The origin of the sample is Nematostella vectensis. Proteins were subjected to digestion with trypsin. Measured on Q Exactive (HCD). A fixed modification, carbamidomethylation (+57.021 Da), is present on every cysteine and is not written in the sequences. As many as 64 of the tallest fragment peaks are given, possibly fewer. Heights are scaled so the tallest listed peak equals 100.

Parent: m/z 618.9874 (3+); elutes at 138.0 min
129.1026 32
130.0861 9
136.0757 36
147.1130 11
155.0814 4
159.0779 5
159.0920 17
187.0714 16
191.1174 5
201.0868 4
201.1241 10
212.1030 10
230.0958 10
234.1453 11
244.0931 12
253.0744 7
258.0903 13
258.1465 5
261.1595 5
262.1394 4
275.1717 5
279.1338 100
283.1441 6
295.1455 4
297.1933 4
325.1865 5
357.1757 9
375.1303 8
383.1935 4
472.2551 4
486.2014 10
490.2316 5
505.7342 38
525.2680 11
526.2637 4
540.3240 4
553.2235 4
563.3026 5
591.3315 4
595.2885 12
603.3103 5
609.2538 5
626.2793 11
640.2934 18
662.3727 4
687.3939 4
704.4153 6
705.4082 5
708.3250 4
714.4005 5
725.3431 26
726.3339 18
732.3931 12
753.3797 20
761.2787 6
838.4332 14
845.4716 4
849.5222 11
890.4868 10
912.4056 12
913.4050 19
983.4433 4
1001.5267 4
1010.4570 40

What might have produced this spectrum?
GPGLFFILPCIDSYQK (secure, 99%)

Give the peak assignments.
y1-H2O 129.10, y1-NH3 130.09, imm(Y) 136.08, y1 147.11, b2 155.08, b3 212.10, y2-NH3 258.15, y2 275.17, a4 297.19, b4 325.19, b5 472.26, int(PCID) 486.20, y8 2+ 505.73, y4 525.27, y5 640.29, b7-H2O 714.40, y6 753.38, y7 913.41, y8 1010.46

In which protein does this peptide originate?
Band 7 domain-containing protein (NEMVEDRAFT_v1g164373, A7RZ15), residues 77 to 92.

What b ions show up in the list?
b2, b3, b4 and b5.

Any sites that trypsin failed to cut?
There are none.

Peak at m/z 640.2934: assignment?
m/z 640.2934, ion y5, the last 5 residues (DSYQK), charge 1+.